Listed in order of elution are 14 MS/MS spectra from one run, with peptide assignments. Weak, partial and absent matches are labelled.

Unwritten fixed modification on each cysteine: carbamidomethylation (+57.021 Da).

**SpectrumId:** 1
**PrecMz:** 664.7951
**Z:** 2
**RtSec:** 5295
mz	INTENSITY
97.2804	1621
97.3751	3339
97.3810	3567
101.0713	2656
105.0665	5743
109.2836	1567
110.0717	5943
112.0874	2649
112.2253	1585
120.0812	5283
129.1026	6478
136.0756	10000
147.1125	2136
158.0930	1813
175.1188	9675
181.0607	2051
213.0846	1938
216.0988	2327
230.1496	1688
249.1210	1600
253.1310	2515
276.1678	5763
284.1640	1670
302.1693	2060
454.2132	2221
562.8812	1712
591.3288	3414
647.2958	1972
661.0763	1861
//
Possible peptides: {"SQDEYDAMITR": "50%"}
Fragment ions:
101.0713  immonium Q
112.0874  immonium R-NH3
136.0756  immonium Y
158.0930  y1-NH3
175.1188  y1
216.0988  b2
276.1678  y2
591.3288  y5

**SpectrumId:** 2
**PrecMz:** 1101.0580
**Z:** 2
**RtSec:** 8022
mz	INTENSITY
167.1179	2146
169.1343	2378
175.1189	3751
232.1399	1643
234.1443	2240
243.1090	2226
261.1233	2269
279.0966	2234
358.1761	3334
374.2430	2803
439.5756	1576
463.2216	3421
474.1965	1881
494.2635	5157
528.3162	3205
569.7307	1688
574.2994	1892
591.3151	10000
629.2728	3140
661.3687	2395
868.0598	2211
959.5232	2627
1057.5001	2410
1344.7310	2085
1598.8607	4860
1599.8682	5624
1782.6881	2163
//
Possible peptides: {"SQSGGGQPSAAALEAQVAQLSSR at M+1": "60%"}
Fragment ions:
175.1189  y1
474.1965  b6
661.3687  y6
959.5232  y9
1598.8607  y16
1599.8682  y16+i

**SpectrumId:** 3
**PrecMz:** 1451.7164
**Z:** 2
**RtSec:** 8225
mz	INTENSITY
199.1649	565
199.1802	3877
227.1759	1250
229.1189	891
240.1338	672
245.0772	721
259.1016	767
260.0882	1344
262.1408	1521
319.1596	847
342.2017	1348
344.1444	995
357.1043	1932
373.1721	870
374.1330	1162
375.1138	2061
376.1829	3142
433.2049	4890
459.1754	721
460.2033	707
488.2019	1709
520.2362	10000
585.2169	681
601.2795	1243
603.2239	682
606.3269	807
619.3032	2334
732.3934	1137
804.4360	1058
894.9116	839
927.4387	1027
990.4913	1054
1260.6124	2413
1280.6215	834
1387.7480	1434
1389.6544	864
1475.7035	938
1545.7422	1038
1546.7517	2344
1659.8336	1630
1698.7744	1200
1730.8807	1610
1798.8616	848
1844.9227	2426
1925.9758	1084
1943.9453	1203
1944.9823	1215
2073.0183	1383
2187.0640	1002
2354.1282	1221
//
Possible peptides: {"IIDGSDLDEVN(deam)ALAVDRDGEALVSGGGDK at M+1": "70%", "IIDGSDLDEVNALAVDRDGEALVSGGGDK at M+2": "15%"}
Fragment ions, assuming the first:
199.1802  a2
227.1759  b2
229.1189  int(ID)
245.0772  int(DE)
259.1016  int(SGGG)
260.0882  int(DGS)
262.1408  y2
319.1596  y3
342.2017  b3
344.1444  int(DLD)
373.1721  int(IDGS)
375.1138  int(DGSD)
376.1829  y4
433.2049  y5
459.1754  int(DEVN(deam))
520.2362  y6
601.2795  b6
619.3032  y7
732.3934  y8
1260.6124  y13
1280.6215  y26²⁺
1545.7422  y16
1546.7517  y16+i
1844.9227  y19
1925.9758  y20-H2O
1943.9453  y20
2073.0183  y21

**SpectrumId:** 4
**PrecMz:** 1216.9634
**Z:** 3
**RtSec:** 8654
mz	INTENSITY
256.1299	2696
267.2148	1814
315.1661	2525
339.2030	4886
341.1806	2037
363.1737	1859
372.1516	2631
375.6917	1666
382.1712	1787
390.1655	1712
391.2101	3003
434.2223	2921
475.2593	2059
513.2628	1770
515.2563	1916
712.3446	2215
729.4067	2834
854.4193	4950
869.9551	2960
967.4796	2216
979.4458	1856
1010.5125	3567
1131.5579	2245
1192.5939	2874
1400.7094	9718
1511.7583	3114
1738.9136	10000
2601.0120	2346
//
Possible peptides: {"ASSSGITTATGSLQYAATAAVPIQPGHVSYAAAIATDK at M+1": "60%"}
Fragment ions:
315.1661  int(AATA)
339.2030  int(PIQ)
372.1516  b5-H2O
391.2101  int(PGHV)
434.2223  y4
869.9551  y17²⁺
1010.5125  y10
1400.7094  y14
1738.9136  y17

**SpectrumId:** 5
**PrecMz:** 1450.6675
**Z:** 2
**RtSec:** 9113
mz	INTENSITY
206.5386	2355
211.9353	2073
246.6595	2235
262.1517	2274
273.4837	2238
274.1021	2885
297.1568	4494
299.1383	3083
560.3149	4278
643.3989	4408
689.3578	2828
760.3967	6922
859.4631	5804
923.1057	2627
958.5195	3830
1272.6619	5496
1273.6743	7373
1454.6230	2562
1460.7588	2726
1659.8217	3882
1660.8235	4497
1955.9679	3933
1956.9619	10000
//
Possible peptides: {"YYSEGAGAGSPAQAEADWQ(deam)VVAEGLQSR at M+2": "70%", "YYSEGAGAGSPAQ(deam)AEADWQVVAEGLQSR at M+2": "15%"}
Fragment ions, assuming the first:
262.1517  y2
274.1021  int(SEG)
297.1568  int(PAQ)
299.1383  a2
560.3149  y5
689.3578  y6
760.3967  y7
859.4631  y8
958.5195  y9
1273.6743  y11
1659.8217  y15
1660.8235  y15+i
1955.9679  y18
1956.9619  y18+i

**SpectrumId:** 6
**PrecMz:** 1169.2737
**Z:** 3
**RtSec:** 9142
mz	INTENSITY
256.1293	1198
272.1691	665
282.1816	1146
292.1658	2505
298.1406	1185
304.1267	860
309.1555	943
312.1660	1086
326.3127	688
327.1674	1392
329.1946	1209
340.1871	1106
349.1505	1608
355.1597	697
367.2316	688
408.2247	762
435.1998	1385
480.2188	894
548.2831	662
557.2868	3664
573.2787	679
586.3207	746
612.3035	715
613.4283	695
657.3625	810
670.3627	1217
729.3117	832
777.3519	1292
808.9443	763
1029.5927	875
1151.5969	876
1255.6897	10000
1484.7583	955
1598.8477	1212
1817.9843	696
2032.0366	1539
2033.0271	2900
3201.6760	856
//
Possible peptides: {"ANYKPASAVDASGAAVPEAHLNDPELFVLPMPGR at M+1": "60%"}
Fragment ions:
256.1293  int(PAS)
292.1658  int(YK)
298.1406  int(PEA)
312.1660  y3-NH3
327.1674  int(PASA)
329.1946  y3
340.1871  int(PEL)
349.1505  b3
435.1998  int(PEAH)
480.2188  int(HLND)
548.2831  int(PEAHL)
557.2868  y5
586.3207  int(PELFV)
1029.5927  y9
1255.6897  y11
1484.7583  y13
2032.0366  y18
2033.0271  y18+i

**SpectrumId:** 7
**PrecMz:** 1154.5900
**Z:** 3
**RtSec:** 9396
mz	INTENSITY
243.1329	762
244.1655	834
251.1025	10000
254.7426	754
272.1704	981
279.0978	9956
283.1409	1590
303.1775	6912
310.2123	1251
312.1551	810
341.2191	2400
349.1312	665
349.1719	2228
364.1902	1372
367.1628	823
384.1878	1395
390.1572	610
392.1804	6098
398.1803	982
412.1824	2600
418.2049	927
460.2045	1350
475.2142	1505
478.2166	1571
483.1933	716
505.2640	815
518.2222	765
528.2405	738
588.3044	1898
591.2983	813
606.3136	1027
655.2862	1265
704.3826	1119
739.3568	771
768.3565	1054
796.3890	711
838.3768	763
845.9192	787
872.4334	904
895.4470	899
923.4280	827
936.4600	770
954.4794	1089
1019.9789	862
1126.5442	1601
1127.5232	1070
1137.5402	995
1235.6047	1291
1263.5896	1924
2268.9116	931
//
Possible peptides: {"DYILTLPAGDRPEAFGQHPNAEISYLIEDSK at M+2": "85%"}
Fragment ions:
243.1329  int(EI)
251.1025  a2
279.0978  b2
283.1409  int(PNA)
349.1719  y3
364.1902  a3
392.1804  b3
412.1824  int(PNAE)
460.2045  y4-H2O
478.2166  y4
505.2640  b4
588.3044  b5-H2O
591.2983  y5
606.3136  b5
704.3826  y6
872.4334  y15²⁺
936.4600  y8-H2O
954.4794  y8

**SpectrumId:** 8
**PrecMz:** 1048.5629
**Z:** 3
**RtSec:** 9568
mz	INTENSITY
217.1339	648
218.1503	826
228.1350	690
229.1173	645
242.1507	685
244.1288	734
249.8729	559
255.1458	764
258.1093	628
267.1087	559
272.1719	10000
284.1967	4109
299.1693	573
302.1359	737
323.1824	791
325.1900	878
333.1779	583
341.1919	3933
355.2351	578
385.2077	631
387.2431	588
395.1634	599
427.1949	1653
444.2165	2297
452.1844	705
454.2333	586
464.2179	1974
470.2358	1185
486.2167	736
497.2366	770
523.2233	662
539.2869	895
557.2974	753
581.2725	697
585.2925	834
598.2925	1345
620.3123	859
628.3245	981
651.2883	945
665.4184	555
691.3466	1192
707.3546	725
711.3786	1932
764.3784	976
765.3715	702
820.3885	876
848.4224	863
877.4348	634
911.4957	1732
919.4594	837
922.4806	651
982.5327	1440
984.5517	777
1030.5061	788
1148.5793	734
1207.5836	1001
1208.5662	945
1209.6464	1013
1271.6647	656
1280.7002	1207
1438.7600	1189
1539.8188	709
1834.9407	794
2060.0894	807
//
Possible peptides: {"VLAATEAALGADHAQALTSAANLASLLQEHGK at M+1": "90%"}
Fragment ions:
242.1507  int(ALG)
244.1288  int(AAT)
284.1967  b3
299.1693  int(ANL)
302.1359  int(ATE)
323.1824  y3-H2O
341.1919  y3
355.2351  b4
385.2077  int(EAAL)
470.2358  y4
581.2725  y5-NH3
598.2925  y5
711.3786  y6
911.4957  y8
982.5327  y9
1209.6464  y11
1280.7002  y12
1438.7600  y14
1539.8188  y15
1834.9407  y18-NH3
2060.0894  y20

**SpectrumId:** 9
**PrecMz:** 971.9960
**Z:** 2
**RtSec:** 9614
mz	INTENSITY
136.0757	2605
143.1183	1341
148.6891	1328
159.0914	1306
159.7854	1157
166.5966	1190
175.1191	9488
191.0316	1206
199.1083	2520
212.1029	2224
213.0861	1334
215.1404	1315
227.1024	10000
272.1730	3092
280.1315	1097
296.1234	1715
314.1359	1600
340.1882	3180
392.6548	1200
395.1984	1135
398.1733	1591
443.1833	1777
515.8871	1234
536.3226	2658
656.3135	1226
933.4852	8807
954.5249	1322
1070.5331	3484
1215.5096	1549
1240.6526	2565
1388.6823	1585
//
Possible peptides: {"ESPEIFGLHPNADITFR": "90%"}
Fragment ions:
175.1191  y1
199.1083  int(PE-CO)
212.1029  int(PN)
215.1404  int(IT)
227.1024  int(PE)
296.1234  b3-H2O
314.1359  b3
340.1882  int(PEI)
443.1833  b4
536.3226  y4
933.4852  y8
1070.5331  y9
1240.6526  y11

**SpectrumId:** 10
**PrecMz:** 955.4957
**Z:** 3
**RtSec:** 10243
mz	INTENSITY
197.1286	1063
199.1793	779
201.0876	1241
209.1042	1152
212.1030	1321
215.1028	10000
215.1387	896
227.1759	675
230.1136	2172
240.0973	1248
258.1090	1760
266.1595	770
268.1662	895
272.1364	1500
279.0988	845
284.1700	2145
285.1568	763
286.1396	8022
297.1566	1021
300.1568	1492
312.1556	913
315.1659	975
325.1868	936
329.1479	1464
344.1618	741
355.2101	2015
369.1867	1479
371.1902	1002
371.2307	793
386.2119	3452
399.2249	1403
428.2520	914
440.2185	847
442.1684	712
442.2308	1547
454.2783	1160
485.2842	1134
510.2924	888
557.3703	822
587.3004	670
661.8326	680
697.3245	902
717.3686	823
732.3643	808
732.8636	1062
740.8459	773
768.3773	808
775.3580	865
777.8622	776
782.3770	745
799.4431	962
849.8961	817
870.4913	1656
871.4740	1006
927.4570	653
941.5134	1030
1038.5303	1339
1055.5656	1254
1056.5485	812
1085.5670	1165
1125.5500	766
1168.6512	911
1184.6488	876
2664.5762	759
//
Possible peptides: {"IAEQLGDGLLTQYDYVFAENGLVAHK": "60%"}
Fragment ions:
266.1595  y2-H2O
284.1700  y2
355.2101  y3
442.2308  b4
454.2783  y4
1085.5670  y10
1184.6488  y11

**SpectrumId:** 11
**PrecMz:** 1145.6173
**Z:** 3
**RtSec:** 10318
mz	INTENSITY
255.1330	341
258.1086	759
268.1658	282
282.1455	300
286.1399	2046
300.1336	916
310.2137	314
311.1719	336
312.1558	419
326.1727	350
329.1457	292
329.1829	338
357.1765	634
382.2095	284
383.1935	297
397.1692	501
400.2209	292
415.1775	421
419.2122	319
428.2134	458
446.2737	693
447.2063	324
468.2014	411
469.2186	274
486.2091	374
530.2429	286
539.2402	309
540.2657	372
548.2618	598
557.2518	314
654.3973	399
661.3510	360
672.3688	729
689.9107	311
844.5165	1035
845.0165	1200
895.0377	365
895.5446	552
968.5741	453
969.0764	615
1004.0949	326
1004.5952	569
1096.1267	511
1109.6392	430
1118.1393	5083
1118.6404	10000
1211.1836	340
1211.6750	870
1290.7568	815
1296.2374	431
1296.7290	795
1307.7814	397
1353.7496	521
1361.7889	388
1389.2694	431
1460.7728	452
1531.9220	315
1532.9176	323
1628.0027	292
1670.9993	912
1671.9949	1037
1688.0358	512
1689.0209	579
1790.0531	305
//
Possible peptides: {"VEGLDAAAN(deam)GIADPMAFTPVLAPVAVLRPETVAR at M+2": "90%"}
Fragment ions:
258.1086  int(DAA)
268.1658  int(APV)
286.1399  b3
310.2137  int(PVL)
329.1457  int(DAAA)
357.1765  int(GLDA)
446.2737  y4
447.2063  int(PMAF)
654.3973  y12²⁺
672.3688  y6
689.9107  y13²⁺
844.5165  y16²⁺
845.0165  y16²⁺+i
895.0377  y17²⁺
895.5446  y17²⁺+i
968.5741  y18²⁺
969.0764  y18²⁺+i
1004.0949  y19²⁺
1004.5952  y19²⁺+i
1109.6392  y21-NH3²⁺
1118.1393  y21²⁺
1118.6404  y21²⁺+i
1211.1836  y23²⁺
1211.6750  y23²⁺+i
1290.7568  y12-NH3
1296.2374  y25²⁺
1296.7290  y25²⁺+i
1307.7814  y12
1353.7496  y26²⁺
1361.7889  y13-NH3
1389.2694  y27²⁺
1670.9993  y16-NH3
1671.9949  y16-NH3+i
1688.0358  y16

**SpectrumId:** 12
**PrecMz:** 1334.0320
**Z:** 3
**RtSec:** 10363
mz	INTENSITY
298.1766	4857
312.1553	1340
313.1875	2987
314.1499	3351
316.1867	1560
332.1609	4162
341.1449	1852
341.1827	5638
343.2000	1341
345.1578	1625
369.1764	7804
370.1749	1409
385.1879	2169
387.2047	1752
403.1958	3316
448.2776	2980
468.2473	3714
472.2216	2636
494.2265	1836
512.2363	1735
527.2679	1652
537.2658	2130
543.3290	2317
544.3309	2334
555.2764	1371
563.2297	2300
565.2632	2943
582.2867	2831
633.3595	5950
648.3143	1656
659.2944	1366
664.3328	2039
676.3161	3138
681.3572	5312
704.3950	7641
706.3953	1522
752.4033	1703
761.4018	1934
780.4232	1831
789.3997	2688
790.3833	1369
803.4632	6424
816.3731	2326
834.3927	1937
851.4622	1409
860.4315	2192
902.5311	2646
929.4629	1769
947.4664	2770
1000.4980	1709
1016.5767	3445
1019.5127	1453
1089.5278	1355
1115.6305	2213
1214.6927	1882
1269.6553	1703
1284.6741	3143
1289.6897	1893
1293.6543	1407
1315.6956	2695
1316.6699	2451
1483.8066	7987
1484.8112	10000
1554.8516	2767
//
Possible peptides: {"ASPFSACLLAADTLTLTLTSSGTYAPGDVVNVVAGQSTLK at M+3": "90%"}
Fragment ions:
298.1766  int(TLT-H2O)
313.1875  int(VVN)
314.1499  int(SPF-H2O)
316.1867  int(TLT)
332.1609  int(SPF)
341.1449  int(APGD)
345.1578  int(ACL)
369.1764  int(PGDV)
385.1879  b4-H2O
387.2047  int(CLL)
403.1958  b4
448.2776  y4
468.2473  int(PGDVV)
472.2216  b5-H2O
563.2297  int(PFSAC)
582.2867  int(PGDVVN)
633.3595  y6
676.3161  int(PFSACL)
704.3950  y7
803.4632  y8
816.3731  b8-H2O
834.3927  b8
902.5311  y9
929.4629  b9-H2O
947.4664  b9
1000.4980  b10-H2O
1016.5767  y10
1089.5278  b11
1115.6305  y11
1214.6927  y12
1483.8066  y15
1484.8112  y15+i
1554.8516  y16

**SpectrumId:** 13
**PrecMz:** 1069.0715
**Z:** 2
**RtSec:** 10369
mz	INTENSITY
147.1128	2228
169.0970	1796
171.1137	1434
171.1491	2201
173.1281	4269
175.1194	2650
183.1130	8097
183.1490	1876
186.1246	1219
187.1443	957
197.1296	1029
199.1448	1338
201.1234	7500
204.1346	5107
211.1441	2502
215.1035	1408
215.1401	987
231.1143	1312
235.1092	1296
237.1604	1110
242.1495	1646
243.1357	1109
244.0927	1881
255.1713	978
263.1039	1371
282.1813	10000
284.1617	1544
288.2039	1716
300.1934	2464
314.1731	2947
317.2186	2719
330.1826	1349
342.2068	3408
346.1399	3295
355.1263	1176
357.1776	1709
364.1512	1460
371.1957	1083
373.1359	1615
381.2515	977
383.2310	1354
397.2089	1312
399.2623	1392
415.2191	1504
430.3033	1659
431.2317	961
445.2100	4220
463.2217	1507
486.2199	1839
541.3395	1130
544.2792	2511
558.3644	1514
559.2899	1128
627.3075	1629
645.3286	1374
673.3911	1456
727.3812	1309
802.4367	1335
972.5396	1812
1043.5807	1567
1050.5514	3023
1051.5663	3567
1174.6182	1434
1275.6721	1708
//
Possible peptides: {"VTVVDFTVTMAGLEDQLLGK at M+1": "99%"}
Fragment ions:
147.1128  y1
171.1137  int(GL)
171.1491  int(VV-CO)
173.1281  a2
183.1130  b2-H2O
186.1246  y2-H2O
199.1448  int(VV)
201.1234  b2
204.1346  y2
215.1035  int(VD)
215.1401  int(LE-CO)
235.1092  int(DF-CO)
242.1495  int(QL)
243.1357  int(LE)
244.0927  int(DQ)
263.1039  int(DF)
282.1813  b3-H2O
300.1934  b3
314.1731  int(VVD)
317.2186  y3
346.1399  int(DFT-H2O)
355.1263  int(EDQ-H2O)
357.1776  int(DQL)
364.1512  int(DFT)
371.1957  int(AGLE)
373.1359  int(EDQ)
381.2515  b4-H2O
399.2623  b4
415.2191  int(TVVD)
430.3033  y4
463.2217  int(VDFT)
486.2199  int(LEDQ)
541.3395  y5-NH3
558.3644  y5
673.3911  y6
802.4367  y7
972.5396  y9
1043.5807  y10
1174.6182  y11
1275.6721  y12

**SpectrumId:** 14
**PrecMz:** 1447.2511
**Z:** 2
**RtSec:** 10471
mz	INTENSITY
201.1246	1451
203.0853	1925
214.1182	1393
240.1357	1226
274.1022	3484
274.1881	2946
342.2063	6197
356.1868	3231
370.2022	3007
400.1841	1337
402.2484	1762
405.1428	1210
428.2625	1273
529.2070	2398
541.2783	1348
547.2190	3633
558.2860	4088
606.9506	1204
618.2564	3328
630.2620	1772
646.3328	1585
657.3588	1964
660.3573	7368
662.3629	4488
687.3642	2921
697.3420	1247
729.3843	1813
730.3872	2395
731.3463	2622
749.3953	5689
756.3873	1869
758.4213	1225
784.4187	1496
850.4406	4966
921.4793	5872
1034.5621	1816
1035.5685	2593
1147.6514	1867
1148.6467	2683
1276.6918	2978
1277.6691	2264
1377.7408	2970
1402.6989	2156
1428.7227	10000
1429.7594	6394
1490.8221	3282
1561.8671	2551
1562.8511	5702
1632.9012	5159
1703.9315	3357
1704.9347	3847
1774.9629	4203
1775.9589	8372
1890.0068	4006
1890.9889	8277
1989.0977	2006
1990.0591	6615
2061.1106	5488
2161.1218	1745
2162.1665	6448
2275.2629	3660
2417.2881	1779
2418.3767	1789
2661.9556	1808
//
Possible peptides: {"SDAMAAALTAVDAAAALTELLATSPYGAVR at M+2": "99%"}
Fragment ions:
214.1182  int(AAA)
274.1022  b3
274.1881  y2
402.2484  y4
405.1428  b4
529.2070  b6-H2O
547.2190  b6
618.2564  b7
662.3629  y6
731.3463  b8
749.3953  y7
850.4406  y8
921.4793  y9
1034.5621  y10
1035.5685  y10+i
1147.6514  y11
1148.6467  y11+i
1276.6918  y12
1377.7408  y13
1490.8221  y14
1561.8671  y15
1632.9012  y16
1703.9315  y17
1704.9347  y17+i
1774.9629  y18
1775.9589  y18+i
1890.0068  y19
1989.0977  y20
2161.1218  y22

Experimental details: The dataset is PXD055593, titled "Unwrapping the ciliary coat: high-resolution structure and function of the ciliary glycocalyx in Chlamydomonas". Sample: Chlamydomonas reinhardtii. Isolated cilia lysed in Tris/SDS buffer with sonication, 60 µg protein digested with trypsin and desalted; nano-LC on a 50 cm C18 column, Q Exactive HF, in-source collision-induced dissociation MS/MS for N-glycopeptide identification. Conditions of this sample: strain: M32; genotype: wild type; material: isolated cilia. The protein sample was treated with trypsin for digestion. Recorded with HCD fragmentation (instrument: Q Exactive HF).